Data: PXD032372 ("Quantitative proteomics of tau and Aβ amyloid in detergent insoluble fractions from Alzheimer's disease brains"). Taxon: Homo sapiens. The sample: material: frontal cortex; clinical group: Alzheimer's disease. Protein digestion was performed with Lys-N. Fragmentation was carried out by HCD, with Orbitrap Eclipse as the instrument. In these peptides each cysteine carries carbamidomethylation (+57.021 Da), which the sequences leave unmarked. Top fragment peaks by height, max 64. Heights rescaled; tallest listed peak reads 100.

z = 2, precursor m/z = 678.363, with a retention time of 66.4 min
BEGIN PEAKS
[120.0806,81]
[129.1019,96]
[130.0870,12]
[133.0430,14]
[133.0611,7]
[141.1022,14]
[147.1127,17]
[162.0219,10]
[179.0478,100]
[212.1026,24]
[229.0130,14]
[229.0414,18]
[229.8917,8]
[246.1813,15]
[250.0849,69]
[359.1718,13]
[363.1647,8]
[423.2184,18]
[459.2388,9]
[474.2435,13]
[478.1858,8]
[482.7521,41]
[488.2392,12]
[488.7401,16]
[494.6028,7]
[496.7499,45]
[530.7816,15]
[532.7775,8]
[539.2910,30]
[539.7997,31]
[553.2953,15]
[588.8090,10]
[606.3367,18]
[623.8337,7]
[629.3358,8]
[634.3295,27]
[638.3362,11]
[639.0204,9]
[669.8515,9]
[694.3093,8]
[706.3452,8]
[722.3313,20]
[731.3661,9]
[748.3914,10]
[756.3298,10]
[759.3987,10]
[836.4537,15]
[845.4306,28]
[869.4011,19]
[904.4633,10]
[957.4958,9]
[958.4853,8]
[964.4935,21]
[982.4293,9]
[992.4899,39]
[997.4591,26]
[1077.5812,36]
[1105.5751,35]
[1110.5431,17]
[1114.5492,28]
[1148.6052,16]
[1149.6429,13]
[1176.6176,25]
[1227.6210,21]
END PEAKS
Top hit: KLDYSDFQIVK - 0.99
Mods: none; Chemical formula: C63H98N14O19; Calculated mass: 1354.7133 Da; Matched intensity: 28%; Bonds covered: 8 of 10; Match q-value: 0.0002; Organism: Homo sapiens; Observed mass: 1354.711 Da
Assigned peaks: immonium F = 120.0806, y1-H2O+ = 129.1019, y1-NH3+ = 130.0870, y1+ = 147.1127, y2+ = 246.1813, prec-NH3++ = 669.8515, b6+ = 722.3313, y7+ = 836.4537, b7+ = 869.4011, b8+ = 997.4591, b9+ = 1110.5431, y9+ = 1114.5492, y10+ = 1227.6210
Apparently also in the isolation window: KRDSFPNFLAC [z=2] - y1+ = 179.0478, y2+ = 250.0849, b5+ = 634.3295, b8+ = 992.4899, b9+ = 1105.5751, b10+ = 1176.6176